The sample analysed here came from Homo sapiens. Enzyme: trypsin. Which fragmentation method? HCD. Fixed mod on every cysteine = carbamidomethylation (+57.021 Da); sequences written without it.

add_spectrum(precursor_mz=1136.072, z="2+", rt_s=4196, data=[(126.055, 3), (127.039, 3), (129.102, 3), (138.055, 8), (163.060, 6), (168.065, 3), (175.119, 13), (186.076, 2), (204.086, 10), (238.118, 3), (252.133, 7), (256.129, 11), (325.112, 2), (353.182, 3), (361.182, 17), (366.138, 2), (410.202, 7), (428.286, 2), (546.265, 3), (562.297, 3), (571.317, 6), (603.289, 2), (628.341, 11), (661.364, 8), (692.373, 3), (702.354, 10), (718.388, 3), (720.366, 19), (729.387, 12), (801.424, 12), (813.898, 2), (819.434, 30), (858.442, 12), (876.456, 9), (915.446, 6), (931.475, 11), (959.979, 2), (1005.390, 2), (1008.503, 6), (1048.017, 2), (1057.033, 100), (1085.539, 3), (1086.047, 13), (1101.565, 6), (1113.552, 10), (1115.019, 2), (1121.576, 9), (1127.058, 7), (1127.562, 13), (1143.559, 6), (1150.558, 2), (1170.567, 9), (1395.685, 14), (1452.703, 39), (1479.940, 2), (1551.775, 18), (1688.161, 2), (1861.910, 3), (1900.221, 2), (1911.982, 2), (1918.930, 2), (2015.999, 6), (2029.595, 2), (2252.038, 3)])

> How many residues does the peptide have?
The peptide is 25 residues long.

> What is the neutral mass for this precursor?
In daltons, 2270.129, from (m/z − 1.00728) × 2.

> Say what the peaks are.
175.12 is y1, 361.18 is y3, 571.32 is y5, 628.34 is y6, 729.39 is y7, 915.45 is y9, 1113.55 is y11, 1170.57 is y12, 1395.69 is y14, 1452.70 is y15, 1551.78 is y16, 931.48 is y20++, 959.98 is y21++, 2016.00 is y22, 1008.50 is y22++, 1057.03 is y23++, 1085.54 is y24++, 256.13 is b3, 353.18 is b4, 410.20 is b5, 720.37 is b9, 819.43 is b10, 876.46 is b11, 1101.57 is b13, 1048.02 is y23-H2O++, 238.12 is b3-H2O, 546.27 is b7-H2O, 603.29 is b8-H2O, 702.35 is b9-H2O, 801.42 is b10-H2O, 692.37 is a9, 1127.06 is parent-H2O++, 1127.56 is parent-NH3++, 252.13 is GPP internal

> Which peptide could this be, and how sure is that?
TGPPGPGGVVGPQGPTGETGPIGER, probability 99%

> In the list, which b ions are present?
b3, b4, b5, b9, b10, b11 and b13.

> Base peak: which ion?
The peak at m/z 1057.033 is assigned to y23++, which represents the last 23 residues (PPGPGGVVGPQGPTGETGPIGER), charge 2+.

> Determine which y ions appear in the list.
y1, y3, y5, y6, y7, y9, y11, y12, y14, y15, y16, y20, y21, y22, y23 and y24.